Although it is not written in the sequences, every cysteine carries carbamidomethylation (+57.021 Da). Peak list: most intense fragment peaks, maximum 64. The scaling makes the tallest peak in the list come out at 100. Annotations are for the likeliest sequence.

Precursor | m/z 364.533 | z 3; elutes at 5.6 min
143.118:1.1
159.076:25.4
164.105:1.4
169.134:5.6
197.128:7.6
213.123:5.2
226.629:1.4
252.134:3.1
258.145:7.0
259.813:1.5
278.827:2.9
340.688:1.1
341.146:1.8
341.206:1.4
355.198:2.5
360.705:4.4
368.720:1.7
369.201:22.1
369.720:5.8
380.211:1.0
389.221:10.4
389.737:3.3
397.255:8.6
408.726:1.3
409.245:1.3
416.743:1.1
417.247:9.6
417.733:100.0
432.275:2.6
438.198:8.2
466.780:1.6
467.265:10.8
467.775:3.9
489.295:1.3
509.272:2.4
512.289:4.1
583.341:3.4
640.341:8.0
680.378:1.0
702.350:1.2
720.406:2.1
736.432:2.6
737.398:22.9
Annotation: no assignments
ID: no peptide assigned
Measured neutral mass: 1090.577 Da

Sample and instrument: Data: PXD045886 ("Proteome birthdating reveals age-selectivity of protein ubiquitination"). Sample organism: Homo sapiens. The digest was prepared with trypsin. The measurements used Orbitrap Fusion Lumos as the mass spectrometer and HCD for fragmentation.